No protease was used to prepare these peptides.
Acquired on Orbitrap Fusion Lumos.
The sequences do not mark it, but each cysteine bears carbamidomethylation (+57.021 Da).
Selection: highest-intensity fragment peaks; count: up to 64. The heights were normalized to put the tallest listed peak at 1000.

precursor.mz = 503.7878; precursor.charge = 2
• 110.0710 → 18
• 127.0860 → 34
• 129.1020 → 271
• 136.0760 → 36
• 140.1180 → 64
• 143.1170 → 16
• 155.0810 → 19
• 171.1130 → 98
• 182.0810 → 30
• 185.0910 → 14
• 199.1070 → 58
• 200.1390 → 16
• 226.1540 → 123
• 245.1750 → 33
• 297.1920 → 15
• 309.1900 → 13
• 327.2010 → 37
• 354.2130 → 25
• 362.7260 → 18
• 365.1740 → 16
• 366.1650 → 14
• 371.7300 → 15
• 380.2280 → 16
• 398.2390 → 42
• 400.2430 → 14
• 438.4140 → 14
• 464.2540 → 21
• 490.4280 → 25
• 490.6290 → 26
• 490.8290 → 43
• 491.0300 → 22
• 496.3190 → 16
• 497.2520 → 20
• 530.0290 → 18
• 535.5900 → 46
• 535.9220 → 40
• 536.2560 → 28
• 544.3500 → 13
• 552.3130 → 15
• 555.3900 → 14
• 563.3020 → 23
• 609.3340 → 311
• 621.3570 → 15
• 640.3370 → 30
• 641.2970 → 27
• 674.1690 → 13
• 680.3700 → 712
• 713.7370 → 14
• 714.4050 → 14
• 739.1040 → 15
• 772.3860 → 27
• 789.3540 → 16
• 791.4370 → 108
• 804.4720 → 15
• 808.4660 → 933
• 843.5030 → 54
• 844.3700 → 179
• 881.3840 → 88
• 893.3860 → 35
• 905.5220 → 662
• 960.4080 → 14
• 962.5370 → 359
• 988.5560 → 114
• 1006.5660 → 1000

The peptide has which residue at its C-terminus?
Tyrosine, Y.

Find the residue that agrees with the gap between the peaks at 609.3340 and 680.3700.
Observed 71.0360, residue mass 71.0371, matched to alanine (A).

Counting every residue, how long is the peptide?
Residue count: 9.

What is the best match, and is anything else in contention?
TPKAGIRTY - near certain

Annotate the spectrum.
136.0760 Y immonium, 171.1130 a2, 182.0810 y1, 199.1070 b2, 200.1390 KA internal, 226.1540 PK internal, 297.1920 PKA internal, 309.1900 b3-18, 327.2010 b3, 354.2130 b7-17^2, 362.7260 b7^2, 380.2280 b4-18, 398.2390 b4, 552.3130 y4, 609.3340 y5, 680.3700 y6, 791.4370 y7-17, 808.4660 y7, 905.5220 y8, 1006.5660 precursor